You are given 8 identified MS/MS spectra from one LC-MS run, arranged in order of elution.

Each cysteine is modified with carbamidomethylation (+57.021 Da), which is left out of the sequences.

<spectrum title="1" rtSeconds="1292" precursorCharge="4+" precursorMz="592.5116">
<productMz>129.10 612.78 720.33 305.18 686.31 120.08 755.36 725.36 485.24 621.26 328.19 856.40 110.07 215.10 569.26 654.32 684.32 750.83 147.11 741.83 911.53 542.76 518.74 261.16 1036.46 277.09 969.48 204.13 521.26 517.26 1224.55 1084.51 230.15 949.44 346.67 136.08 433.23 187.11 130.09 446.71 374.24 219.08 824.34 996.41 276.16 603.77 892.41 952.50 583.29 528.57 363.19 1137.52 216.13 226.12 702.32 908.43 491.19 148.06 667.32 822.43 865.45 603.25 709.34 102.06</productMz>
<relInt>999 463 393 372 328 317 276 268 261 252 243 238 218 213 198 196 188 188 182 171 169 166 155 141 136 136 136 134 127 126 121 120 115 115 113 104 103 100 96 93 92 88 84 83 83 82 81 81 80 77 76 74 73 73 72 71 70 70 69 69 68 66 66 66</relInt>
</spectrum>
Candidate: TKSCSGVM[Oxidation]EFSTSGHAYTDTGK
Probability correct: 99%
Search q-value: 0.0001; Taxon: Homo sapiens; Measured neutral mass: 2366.017 Da; Order not shown by the fragments: T1-K2, S3-G6, T18-D19
Ions assigned: imm(E) at 102.06 | imm(H) at 110.07 | imm(F) at 120.08 | y1-H2O at 129.10 | y1-NH3 at 130.09 | imm(Y) at 136.08 | y1 at 147.11 | y2-NH3 at 187.11 | y2 at 204.13 | internal-KS at 216.13 | b2 at 230.15 | internal-M[Oxidation]E at 277.09 | y3 at 305.18 | y8^2 at 446.71 | y10^2 at 518.74 | y5 at 521.26 | y11^2 at 569.26 | b6-H2O at 603.25 | y12-H2O^2 at 603.77 | y12^2 at 612.78 | b6 at 621.26 | y6 at 684.32 | y13^2 at 686.31 | b7-H2O at 702.32 | b7 at 720.33 | y14-H2O^2 at 741.83 | y14^2 at 750.83 | y7 at 755.36 | y15^2 at 824.34 | y8 at 892.41 | y9 at 949.44 | b9 at 996.41 | y10 at 1036.46 | y11 at 1137.52 | y12 at 1224.55

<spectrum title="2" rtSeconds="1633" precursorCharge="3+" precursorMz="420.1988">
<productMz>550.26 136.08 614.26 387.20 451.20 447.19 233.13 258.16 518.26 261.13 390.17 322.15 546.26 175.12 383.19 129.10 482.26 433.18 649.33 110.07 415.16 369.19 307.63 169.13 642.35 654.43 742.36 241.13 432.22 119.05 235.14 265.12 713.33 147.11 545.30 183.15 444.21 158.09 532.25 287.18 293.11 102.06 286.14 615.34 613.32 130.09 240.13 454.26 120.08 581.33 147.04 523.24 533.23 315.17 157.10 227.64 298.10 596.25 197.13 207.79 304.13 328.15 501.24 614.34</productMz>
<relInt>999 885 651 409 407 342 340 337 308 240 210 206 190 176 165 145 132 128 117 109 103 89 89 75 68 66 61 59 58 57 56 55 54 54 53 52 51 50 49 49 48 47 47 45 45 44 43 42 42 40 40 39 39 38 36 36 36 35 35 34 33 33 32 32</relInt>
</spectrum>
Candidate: M[Oxidation]IEGVVYEM[Oxidation]R
Probability correct: 99%
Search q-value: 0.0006; Taxon: Homo sapiens; Measured neutral mass: 1257.575 Da; Order not shown by the fragments: M1-I2
Ions assigned: imm(E) at 102.06 | internal-GV-CO at 129.10 | imm(Y) at 136.08 | internal-GV at 157.10 | y1-NH3 at 158.09 | y1 at 175.12 | b2-CH4SO at 197.13 | a2 at 233.13 | y2-CH4SO at 258.16 | b2 at 261.13 | internal-YE-CO at 265.12 | internal-EGV at 286.14 | internal-YE at 293.11 | y4^2 at 307.63 | y2 at 322.15 | b4-CH4SO at 383.19 | y3-CH4SO at 387.20 | b3 at 390.17 | b4 at 447.19 | y3 at 451.20 | b5-CH4SO at 482.26 | a5 at 518.26 | b5 at 546.26 | y4-CH4SO at 550.26 | b6-CH4SO at 581.33 | y4-H2O at 596.25 | y4 at 614.26 | y5-CH4SO at 649.33 | y5 at 713.33

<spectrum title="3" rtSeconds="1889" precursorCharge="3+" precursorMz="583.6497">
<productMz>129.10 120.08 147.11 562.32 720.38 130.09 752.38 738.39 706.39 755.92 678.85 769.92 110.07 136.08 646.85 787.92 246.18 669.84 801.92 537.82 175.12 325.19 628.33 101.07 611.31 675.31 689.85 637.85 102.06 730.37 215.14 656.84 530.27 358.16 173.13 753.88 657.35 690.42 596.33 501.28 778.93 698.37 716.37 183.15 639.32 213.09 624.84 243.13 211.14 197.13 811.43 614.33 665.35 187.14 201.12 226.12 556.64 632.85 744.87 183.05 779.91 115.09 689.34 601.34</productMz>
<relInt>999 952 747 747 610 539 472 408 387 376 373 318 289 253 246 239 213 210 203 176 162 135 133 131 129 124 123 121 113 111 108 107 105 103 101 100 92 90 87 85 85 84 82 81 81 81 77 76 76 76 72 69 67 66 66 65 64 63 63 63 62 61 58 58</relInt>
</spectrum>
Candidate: RM[Oxidation]LEEERVPVTFVK
Probability correct: 90%
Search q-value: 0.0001; Taxon: Homo sapiens; Measured neutral mass: 1747.927 Da; Order not shown by the fragments: R1-E5, E6-V8, P9-V10
Ions assigned: imm(E) at 102.06 | imm(F) at 120.08 | y1-H2O at 129.10 | y1-NH3 at 130.09 | y1 at 147.11 | y3^2 at 197.13 | y2 at 246.18 | b8^2 at 530.27 | y9^2 at 537.82 | precursor-CH4SO^3 at 562.32 | b5-CH4SO at 611.31 | b10^2 at 628.33 | b11-H2O^2 at 669.84 | b5 at 675.31 | b11^2 at 678.85 | y6 at 690.42 | b12^2 at 752.38 | y13-H2O^2 at 787.92 | b13^2 at 801.92

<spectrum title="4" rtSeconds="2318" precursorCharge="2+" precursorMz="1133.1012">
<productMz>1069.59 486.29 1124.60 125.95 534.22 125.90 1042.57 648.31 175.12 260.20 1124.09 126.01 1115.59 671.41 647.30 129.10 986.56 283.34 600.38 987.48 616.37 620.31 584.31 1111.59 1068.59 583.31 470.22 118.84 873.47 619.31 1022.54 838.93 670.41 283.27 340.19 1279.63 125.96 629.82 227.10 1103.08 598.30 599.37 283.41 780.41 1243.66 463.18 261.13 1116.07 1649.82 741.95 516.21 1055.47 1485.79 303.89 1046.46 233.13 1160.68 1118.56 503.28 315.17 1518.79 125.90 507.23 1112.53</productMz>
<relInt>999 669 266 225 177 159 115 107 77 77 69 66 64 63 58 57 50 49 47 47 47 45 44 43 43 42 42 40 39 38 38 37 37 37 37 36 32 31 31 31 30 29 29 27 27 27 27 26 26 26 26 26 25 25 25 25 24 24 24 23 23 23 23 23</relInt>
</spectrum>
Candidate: HRTQKEIEQEAAVELSQLR
Probability correct: 90%
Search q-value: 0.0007; Taxon: Homo sapiens; Measured neutral mass: 2264.188 Da; Order not shown by the fragments: H1-E6, I7-E8, A11-E14, L15-L18
Ions assigned: y1 at 175.12 | y5 at 616.37 | b6 at 780.41 | y9 at 986.56 | b8 at 1022.54 | y10 at 1115.59 | precursor-H2O^2 at 1124.09 | precursor-NH3^2 at 1124.60 | y11 at 1243.66 | b10 at 1279.63 | y13 at 1485.79 | b14 at 1649.82

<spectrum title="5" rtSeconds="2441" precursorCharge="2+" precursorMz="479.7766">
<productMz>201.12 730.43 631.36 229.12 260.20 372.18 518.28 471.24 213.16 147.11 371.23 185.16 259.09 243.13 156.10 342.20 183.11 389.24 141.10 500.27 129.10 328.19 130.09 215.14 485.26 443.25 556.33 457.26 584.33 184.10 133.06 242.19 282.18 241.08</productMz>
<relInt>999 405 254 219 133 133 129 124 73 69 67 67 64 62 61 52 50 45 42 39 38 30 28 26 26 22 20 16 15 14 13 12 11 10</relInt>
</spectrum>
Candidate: DIVLEEIK
Probability correct: 99%
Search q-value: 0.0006; Taxon: Homo sapiens; Measured neutral mass: 957.539 Da; Order not shown by the fragments: D1-I2
Ions assigned: y1-H2O at 129.10 | y1-NH3 at 130.09 | y1 at 147.11 | internal-IV-CO at 185.16 | a2 at 201.12 | internal-IV at 213.16 | internal-LE-CO at 215.14 | b2 at 229.12 | internal-EE-H2O at 241.08 | y2-H2O at 242.19 | internal-LE at 243.13 | internal-EE at 259.09 | y2 at 260.20 | b3 at 328.19 | internal-VLE at 342.20 | y3-H2O at 371.23 | internal-LEE at 372.18 | y3 at 389.24 | internal-VLEE at 471.24 | internal-LEEI at 485.26 | y4-H2O at 500.27 | y4 at 518.28 | y5 at 631.36 | y6 at 730.43

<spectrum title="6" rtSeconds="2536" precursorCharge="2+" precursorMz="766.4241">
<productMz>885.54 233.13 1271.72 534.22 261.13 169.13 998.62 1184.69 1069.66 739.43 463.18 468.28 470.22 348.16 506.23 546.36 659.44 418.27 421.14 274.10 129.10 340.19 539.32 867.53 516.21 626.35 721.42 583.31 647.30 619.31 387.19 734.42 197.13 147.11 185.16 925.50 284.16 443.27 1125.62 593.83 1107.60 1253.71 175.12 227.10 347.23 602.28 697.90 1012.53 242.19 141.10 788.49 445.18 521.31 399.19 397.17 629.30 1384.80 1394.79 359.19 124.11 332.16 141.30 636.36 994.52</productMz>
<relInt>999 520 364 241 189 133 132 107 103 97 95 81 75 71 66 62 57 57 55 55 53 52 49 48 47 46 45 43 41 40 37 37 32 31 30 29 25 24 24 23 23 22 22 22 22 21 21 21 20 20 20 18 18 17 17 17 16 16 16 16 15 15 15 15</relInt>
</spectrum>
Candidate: M[Oxidation]ISDAIPELKASIK
Probability correct: 99%
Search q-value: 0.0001; Taxon: Homo sapiens; Measured neutral mass: 1530.834 Da; Order not shown by the fragments: S12-I13
Ions assigned: y1-H2O at 129.10 | y1 at 147.11 | b2-CH4SO at 197.13 | internal-PE at 227.10 | a2 at 233.13 | y2-H2O at 242.19 | b2 at 261.13 | internal-SDA at 274.10 | b3-CH4SO at 284.16 | internal-IPE at 340.19 | y3 at 347.23 | b3 at 348.16 | internal-ISDA at 387.19 | b4-CH4SO at 399.19 | y4 at 418.27 | y8^2 at 443.27 | b4-H2O at 445.18 | b4 at 463.18 | internal-PELK at 468.28 | b5-CH4SO at 470.22 | a5 at 506.23 | b5-H2O at 516.21 | b5 at 534.22 | internal-PELKA at 539.32 | y5 at 546.36 | b6-CH4SO at 583.31 | a6 at 619.31 | internal-PELKAS at 626.35 | b6-H2O at 629.30 | y12^2 at 636.36 | b6 at 647.30 | y6 at 659.44 | precursor-CH4SO^2 at 734.42 | y7 at 788.49 | y8-H2O at 867.53 | y8 at 885.54 | y9 at 998.62 | y10 at 1069.66 | y11 at 1184.69 | y12-H2O at 1253.71 | y12 at 1271.72 | y13 at 1384.80

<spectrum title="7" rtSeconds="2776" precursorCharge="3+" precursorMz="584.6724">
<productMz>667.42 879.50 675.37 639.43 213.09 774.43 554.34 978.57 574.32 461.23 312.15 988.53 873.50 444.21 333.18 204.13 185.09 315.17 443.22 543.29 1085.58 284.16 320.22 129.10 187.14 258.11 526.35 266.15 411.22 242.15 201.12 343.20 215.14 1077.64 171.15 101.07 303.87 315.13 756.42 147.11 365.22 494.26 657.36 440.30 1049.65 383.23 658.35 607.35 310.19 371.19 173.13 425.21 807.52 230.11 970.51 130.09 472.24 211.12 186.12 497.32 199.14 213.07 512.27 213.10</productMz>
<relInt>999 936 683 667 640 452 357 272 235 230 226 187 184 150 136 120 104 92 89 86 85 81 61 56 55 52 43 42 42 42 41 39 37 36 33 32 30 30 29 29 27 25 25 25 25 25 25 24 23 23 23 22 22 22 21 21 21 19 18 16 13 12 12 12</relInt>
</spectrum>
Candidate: ARVLGGLPDVVTIQEGK
Probability correct: 99%
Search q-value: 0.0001; Taxon: Homo sapiens; Measured neutral mass: 1750.995 Da; Order not shown by the fragments: A1-L4
Ions assigned: imm(Q) at 101.07 | y1-H2O at 129.10 | y1-NH3 at 130.09 | y1 at 147.11 | internal-VV-CO at 171.15 | internal-VT-CO at 173.13 | internal-PD-CO at 185.09 | y2-H2O at 186.12 | internal-TI-CO at 187.14 | internal-VV at 199.14 | internal-VT at 201.12 | y2 at 204.13 | b2-NH3 at 211.12 | internal-PD at 213.09 | internal-TI at 215.14 | internal-QE-CO at 230.11 | internal-IQ at 242.15 | internal-QE at 258.11 | b3-NH3 at 310.19 | internal-PDV at 312.15 | internal-QEG at 315.13 | y3-H2O at 315.17 | y3 at 333.18 | internal-TIQ at 343.20 | internal-IQE at 371.19 | internal-PDVV at 411.22 | b4 at 440.30 | y4-H2O at 443.22 | y4-NH3 at 444.21 | y4 at 461.23 | internal-TIQE at 472.24 | b5 at 497.32 | internal-PDVVT at 512.27 | a6 at 526.35 | y10^2 at 543.29 | b6 at 554.34 | y5 at 574.32 | a7 at 639.43 | y6-H2O at 657.36 | b7 at 667.42 | y6 at 675.37 | y7-H2O at 756.42 | y7 at 774.43 | y8 at 873.50 | b9 at 879.50 | y9-H2O at 970.51 | b10 at 978.57 | y9 at 988.53 | a11 at 1049.65 | b11 at 1077.64 | y10 at 1085.58

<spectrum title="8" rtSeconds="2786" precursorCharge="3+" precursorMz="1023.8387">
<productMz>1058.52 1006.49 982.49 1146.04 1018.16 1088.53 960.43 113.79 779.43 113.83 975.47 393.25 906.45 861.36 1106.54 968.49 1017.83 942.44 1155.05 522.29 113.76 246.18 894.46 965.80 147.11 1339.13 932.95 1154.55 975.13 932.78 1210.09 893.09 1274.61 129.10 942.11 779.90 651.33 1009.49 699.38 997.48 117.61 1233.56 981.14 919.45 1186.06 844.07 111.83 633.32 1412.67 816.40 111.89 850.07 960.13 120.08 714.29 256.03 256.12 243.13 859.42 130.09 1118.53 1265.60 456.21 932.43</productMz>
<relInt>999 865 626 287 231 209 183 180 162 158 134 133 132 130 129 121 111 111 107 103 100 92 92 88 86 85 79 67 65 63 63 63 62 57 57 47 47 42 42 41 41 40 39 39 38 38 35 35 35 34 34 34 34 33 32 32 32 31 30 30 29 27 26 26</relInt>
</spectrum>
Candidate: LEAQTRPFDIRTECFVPDDKEEFVK
Probability correct: 99%
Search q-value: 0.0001; Taxon: Homo sapiens; Measured neutral mass: 3068.494 Da; Order not shown by the fragments: L1-E2, Q4-R6, P7-D9, I10-C14
Ions assigned: imm(F) at 120.08 | y1-H2O at 129.10 | y1-NH3 at 130.09 | y1 at 147.11 | b2 at 243.13 | y2 at 246.18 | y3 at 393.25 | internal-PDDK at 456.21 | y4 at 522.29 | y5-H2O at 633.32 | y5 at 651.33 | b6 at 699.38 | internal-PDDKEE at 714.29 | y6 at 779.43 | b14^2 at 859.42 | y7 at 894.46 | y22^3 at 919.45 | b15^2 at 932.95 | b16^2 at 982.49 | y16-H2O^2 at 997.48 | y16^2 at 1006.49 | y8 at 1009.49 | precursor-H2O^3 at 1017.83 | precursor-NH3^3 at 1018.16 | b9 at 1058.52 | b18^2 at 1088.53 | y9 at 1106.54 | b19^2 at 1146.04 | y19^2 at 1186.06 | b20^2 at 1210.09 | b21-H2O^2 at 1265.60 | b21^2 at 1274.61 | b22^2 at 1339.13 | b23^2 at 1412.67

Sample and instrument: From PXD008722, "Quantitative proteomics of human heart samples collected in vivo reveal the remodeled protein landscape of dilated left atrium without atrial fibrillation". Taxon: Homo sapiens. Sample conditions: material: right atrium biopsy; clinical group: mitral valve regurgitation; fraction: 2. Digestion protease: trypsin. Instrument: Q Exactive; fragmentation: HCD.